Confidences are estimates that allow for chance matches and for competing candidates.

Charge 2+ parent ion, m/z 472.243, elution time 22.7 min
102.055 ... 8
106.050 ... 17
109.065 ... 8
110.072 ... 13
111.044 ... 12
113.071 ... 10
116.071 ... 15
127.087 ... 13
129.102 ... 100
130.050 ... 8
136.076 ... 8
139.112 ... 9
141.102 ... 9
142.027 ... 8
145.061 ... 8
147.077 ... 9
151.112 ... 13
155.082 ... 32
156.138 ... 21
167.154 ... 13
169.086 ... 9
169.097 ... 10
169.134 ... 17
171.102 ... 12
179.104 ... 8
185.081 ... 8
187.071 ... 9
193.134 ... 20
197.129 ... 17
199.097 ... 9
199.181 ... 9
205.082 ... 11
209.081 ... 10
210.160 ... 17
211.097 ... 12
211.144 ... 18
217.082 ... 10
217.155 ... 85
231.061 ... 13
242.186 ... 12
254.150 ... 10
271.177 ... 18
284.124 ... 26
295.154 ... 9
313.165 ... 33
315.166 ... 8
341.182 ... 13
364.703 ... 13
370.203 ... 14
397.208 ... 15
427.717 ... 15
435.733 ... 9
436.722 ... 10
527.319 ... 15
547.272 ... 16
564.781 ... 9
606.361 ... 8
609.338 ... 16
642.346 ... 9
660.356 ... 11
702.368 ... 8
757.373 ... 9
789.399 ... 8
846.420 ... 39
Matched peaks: y2 +DA at 205.082 | y5 +KVD at 547.272 | y6 +I at 660.356 | y7 +E at 789.399 | y8 +G at 846.420 | b2 +PG at 155.082 | b3 +E at 284.124 | b4 +I at 397.208 | b7++ +KVD at 370.203 | b8++ +D at 427.717 | y2-H2O at 187.071 | y6-H2O at 642.346 | b5-H2O++ at 254.150 | b6-H2O at 606.361 | a2 at 127.087 | immonium E at 102.055
Interpretation: PGEIKVDDA
Posterior probability: 99%
Other candidates: none
Intensity explained: 25% | Bonds covered: 6 of 8 | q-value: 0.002 | Protein's organism: Mus musculus | Order taken from the database: K5-D7

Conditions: The biological source of the sample is Mus musculus. Recorded for this sample: material: brain; strain: C57BL/KS; genotype: Lepr db/+; health: lean control; time: age 15 weeks. A protease was not used on the sample before the peptides were measured. Tandem mass spectra were obtained by HCD.